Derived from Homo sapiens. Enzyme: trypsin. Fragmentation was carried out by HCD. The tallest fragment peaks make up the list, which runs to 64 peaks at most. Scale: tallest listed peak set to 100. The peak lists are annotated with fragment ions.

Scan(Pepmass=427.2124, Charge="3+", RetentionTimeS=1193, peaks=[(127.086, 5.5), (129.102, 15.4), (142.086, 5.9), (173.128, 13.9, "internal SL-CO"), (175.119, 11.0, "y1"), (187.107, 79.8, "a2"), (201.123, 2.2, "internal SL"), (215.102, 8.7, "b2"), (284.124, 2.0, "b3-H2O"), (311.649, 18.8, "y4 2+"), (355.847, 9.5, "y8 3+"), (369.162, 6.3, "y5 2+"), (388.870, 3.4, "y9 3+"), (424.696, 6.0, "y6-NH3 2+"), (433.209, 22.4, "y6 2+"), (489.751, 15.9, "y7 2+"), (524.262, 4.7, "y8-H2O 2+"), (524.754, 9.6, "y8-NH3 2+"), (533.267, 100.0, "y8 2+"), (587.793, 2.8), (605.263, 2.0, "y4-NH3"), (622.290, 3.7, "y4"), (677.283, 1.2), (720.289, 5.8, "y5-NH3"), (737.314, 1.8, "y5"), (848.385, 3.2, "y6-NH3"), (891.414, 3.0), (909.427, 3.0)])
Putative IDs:
1. DVSLKDC(+57.02)MRR, probability 99%
Chemical formula: C50H90N18O17S2 | Theoretical neutral mass: 1278.6173 Da | Share of listed intensity explained: 90% | From protein: DNA mismatch repair protein Msh6 (MSH6, P52701) | Residues whose order the peaks leave open: C7-R9